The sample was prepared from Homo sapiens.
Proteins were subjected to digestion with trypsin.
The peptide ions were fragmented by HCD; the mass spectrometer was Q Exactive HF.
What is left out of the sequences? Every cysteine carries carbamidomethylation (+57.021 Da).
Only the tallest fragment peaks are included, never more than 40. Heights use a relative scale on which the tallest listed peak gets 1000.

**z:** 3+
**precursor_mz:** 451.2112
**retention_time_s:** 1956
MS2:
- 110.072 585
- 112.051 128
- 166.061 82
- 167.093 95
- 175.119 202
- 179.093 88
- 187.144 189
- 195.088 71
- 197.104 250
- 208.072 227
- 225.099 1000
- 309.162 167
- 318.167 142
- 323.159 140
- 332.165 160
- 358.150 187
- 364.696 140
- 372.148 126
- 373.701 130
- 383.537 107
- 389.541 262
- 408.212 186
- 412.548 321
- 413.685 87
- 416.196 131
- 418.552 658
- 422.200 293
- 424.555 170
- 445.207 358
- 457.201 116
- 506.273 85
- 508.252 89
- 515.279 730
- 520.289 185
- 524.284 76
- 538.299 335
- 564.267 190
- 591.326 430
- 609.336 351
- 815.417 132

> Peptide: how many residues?
The peptide has 11 residues.

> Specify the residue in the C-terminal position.
R, arginine.

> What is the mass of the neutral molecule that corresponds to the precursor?
The value is 1350.612 Da, the product of (m/z − 1.00728) and 3.

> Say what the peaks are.
y1+ +R = 175.119 | y4+ +SYL = 538.299 | y5+ +A = 609.336 | y6++ +H = 373.701 | y7++ +S[Phospho] = 457.201 | y9++ +TL = 564.267 | y10+++ +H = 422.200 | b2+ +SH = 225.099 | b6++ = 372.148 | y4-H2O+ = 520.289 | y5-H2O+ = 591.326 | y6-H2O++ = 364.696 | y7-H3PO4+ = 815.417 | y7-H3PO4++ = 408.212 | y9-H3PO4++ = 515.279 | b5-H3PO4+ = 508.252 | b6-H3PO4++ = 323.159 | a2+ = 197.104 | precursor-H3PO4+++ = 418.552 | precursor-H2O+++ = 445.207 | immonium H = 110.072

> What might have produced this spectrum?
SHTLS[Phospho]HASYLR
Conf.: 90%
Lower-ranked matches: SHTLSHAS[Phospho]YLR (prob. 5%)